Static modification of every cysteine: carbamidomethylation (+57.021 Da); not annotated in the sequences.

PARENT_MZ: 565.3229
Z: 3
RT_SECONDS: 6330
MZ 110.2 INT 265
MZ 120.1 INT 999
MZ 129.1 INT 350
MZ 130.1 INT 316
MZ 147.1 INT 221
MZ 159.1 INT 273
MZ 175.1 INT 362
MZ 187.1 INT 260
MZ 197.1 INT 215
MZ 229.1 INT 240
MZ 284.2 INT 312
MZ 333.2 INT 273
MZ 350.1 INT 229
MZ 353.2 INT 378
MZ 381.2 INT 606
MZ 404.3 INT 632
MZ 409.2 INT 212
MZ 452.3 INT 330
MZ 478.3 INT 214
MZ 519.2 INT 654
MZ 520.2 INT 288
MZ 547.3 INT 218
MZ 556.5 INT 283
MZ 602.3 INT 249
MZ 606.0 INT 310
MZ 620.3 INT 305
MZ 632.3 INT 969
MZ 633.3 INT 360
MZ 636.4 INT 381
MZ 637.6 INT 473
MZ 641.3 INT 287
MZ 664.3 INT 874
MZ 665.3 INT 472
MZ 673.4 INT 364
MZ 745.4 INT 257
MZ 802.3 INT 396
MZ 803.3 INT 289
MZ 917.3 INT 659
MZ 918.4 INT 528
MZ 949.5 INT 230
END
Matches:
1) (+26.02)-KLLPWIDGLLDAGEK - 70%
2) another sequence or form - 30%
Precursor neutral mass: 1692.947 Da
Fragment assignments: 147.1 -> y1+, 333.2 -> y3+, 404.3 -> y4+, 519.2 -> y5+, 632.3 -> y6+, 745.4 -> y7+, 802.3 -> y8+, 917.3 -> y9+, 381.2 -> b3+, 478.3 -> b4+, 664.3 -> b5+, 949.5 -> b8+, 129.1 -> y1-H2O+, 353.2 -> a3+, 159.1 -> immonium W, 520.2 -> y5+ M+1, 633.3 -> y6+ M+1, 665.3 -> b5+ M+1

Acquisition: The biological source of the sample is Salmonella phage SPN3US. Conditions of this sample: material: cells; medium: M9CA medium with glucose. Protein cleavage by trypsin. Instrument: Orbitrap Fusion Lumos. Fragment tolerance: 0.5 m/z.